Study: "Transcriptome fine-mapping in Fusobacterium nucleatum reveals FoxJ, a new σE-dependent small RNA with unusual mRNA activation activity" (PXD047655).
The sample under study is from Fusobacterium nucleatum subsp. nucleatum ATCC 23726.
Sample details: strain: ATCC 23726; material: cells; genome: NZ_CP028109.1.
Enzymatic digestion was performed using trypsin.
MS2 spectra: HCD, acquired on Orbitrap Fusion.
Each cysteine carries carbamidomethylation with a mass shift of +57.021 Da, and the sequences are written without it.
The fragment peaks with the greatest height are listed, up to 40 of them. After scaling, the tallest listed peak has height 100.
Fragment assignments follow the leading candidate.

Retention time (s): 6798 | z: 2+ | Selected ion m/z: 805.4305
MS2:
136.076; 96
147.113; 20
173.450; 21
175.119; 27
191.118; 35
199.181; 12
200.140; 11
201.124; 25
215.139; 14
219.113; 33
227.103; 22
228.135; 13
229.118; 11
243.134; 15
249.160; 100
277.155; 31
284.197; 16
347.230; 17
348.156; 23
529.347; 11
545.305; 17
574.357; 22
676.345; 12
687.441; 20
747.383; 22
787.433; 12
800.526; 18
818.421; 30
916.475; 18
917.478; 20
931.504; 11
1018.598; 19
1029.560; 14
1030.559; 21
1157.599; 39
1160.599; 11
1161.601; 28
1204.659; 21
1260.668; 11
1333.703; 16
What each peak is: 147.11: y1 +K, 347.23: y3 +SL, 574.36: y5 +NL, 687.44: y6 +L, 800.53: y7 +L, 1018.60: y9 +SM, 1204.66: y11 +GE, 1333.70: y12 +E, 277.16: b2 +YL, 249.16: a2, 200.14: int. LN-CO, 201.12: int. LS, 215.14: int. LE-CO, 228.14: int. LN, 243.13: int. LE, 136.08: immonium Y
Sequences that fit:
1. YLEGESMLLNLSLK | 99%
Modifications: none
Chemical formula: C72H120N16O23S
Explained intensity: 49%
Bonds covered: 8 of 13
Source protein: Cysteine desulfurase (nifS, D5RE20)
Position in protein: 301-314
Measured neutral mass: 1608.846 Da
Order not shown by the fragments: Y1-L2, G4-E5, S6-M7, N10-L11, S12-L13
Apparently also in the isolation window: LCNYCSGLCMPEIAAMGALER (3+, m/z 806.03): 175.12: y1, 545.31: y5, 676.35: y6, 747.38: y7, 818.42: y8, 931.50: y9, 1157.60: y11